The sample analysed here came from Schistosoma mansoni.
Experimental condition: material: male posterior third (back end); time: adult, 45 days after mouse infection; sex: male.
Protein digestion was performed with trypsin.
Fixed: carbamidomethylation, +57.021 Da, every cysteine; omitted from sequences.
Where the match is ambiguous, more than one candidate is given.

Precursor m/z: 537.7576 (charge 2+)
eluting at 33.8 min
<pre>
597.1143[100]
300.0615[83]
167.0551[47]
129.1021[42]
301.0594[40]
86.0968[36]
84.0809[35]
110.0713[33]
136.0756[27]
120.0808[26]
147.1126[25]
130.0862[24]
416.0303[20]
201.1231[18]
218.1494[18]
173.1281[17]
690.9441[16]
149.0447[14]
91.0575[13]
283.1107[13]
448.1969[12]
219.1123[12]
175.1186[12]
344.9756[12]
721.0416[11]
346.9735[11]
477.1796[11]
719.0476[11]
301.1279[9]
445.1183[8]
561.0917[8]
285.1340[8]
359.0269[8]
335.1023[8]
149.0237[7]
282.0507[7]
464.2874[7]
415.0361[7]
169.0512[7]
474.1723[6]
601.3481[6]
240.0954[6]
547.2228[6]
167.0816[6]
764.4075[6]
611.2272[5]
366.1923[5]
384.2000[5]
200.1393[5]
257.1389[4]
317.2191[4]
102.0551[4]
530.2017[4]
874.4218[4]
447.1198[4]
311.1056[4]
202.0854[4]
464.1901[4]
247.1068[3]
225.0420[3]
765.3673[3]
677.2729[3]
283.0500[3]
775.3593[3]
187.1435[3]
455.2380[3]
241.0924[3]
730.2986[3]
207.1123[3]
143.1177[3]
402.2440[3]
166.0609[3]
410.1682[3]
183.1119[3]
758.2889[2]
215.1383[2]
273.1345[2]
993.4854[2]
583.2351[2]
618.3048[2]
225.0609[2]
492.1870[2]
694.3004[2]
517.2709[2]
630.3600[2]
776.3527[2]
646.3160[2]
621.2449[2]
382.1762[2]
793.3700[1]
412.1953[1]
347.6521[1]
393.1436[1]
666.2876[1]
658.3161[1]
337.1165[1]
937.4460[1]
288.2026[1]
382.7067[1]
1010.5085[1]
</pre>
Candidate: M[Oxidation]YYHFVAK
Estimated confidence: 99%
Other candidates: none in contention
Modified residues: oxidation on M1 | Theoretical neutral mass: 1073.5004 Da | Backbone bonds with an ion: 6 of 7 | From protein: Reticulon-like protein (A0A3Q0KD50) | Observed mass: 1073.501 Da | Residues whose order the peaks leave open: M1-Y2
Fragment matches: 147.1126 (y1), 218.1494 (y2), 317.2191 (y3), 464.2874 (y4), 601.3481 (y5), 764.4075 (y6), 382.7067 (y6(2+)), 311.1056 (b2), 474.1723 (b3), 611.2272 (b4), 758.2889 (b5), 129.1021 (y1-H2O), 130.0862 (y1-NH3), 200.1393 (y2-H2O), 201.1231 (y2-NH3), 247.1068 (b2-CH4SO), 410.1682 (b3-CH4SO), 694.3004 (b5-CH4SO), 793.3700 (b6-CH4SO), 283.1107 (a2), 583.2351 (a4), 730.2986 (a5), 384.2000 (internal HFV), 448.1969 (internal YHF), 455.2380 (internal HFVA), 464.1901 (internal YYH), 84.0809 (immonium K-NH3), 110.0713 (immonium H), 120.0808 (immonium F), 136.0756 (immonium Y)